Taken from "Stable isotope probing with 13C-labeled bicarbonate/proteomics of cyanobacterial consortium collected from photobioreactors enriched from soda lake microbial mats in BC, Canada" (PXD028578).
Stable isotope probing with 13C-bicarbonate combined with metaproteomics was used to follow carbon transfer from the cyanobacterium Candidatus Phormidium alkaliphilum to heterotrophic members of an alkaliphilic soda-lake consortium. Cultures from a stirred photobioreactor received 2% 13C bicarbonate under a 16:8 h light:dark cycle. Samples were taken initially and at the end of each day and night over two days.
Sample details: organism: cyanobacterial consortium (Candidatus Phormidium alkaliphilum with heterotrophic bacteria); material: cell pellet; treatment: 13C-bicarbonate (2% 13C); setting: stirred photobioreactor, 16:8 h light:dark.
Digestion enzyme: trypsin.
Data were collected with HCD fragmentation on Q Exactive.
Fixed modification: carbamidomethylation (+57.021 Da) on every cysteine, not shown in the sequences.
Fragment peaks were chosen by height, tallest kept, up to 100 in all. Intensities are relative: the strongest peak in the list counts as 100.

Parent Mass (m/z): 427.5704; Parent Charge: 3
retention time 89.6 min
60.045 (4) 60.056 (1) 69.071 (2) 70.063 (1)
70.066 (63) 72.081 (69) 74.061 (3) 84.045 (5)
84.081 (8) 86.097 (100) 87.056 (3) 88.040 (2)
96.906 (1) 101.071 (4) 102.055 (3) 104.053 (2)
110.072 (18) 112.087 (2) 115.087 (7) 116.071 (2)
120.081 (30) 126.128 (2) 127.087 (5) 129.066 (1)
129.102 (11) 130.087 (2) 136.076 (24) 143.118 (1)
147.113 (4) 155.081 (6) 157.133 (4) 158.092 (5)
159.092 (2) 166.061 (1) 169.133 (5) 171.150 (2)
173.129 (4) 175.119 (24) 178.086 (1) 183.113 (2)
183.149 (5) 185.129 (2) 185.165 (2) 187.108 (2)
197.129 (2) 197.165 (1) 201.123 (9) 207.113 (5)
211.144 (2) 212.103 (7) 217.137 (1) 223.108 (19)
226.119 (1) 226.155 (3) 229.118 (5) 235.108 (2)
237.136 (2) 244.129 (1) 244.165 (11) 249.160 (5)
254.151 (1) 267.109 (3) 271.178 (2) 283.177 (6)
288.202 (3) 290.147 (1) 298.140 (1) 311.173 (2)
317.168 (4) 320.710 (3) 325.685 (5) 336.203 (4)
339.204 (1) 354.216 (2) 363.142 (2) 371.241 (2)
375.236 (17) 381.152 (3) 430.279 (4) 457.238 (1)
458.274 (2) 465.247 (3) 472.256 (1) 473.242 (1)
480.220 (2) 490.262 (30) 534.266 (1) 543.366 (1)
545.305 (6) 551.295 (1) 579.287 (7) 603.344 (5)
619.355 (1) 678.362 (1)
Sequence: VVHENVLDSLR (almost certain)
Modifications: none | Calculated monoisotopic mass: 1279.6884 Da | Explained intensity: 53% | Measured neutral mass: 1279.689 Da | Residues the ladder does not order: V1-H3
Ion assignments: 60.045 immonium S, 72.081 immonium V, 84.045 immonium E-H2O, 86.097 immonium L/I, 87.056 immonium N, 88.040 immonium D, 102.055 immonium E, 110.072 immonium H, 112.087 immonium R-NH3, 158.092 y1-NH3, 171.150 a2, 173.129 internal SL-CO, 175.119 y1, 183.113 internal SL-H2O, 201.123 internal SL, 229.118 internal LD, 237.136 internal VH, 267.109 internal HE, 271.178 y2-NH3, 288.202 y2, 290.147 b5++, 336.203 b3, 363.142 internal HEN-H2O, 375.236 y3, 381.152 internal HEN, 465.247 b4, 472.256 y4-H2O, 480.220 internal VHEN, 490.262 y4, 551.295 a5, 579.287 b5, 603.344 y5, 678.362 b6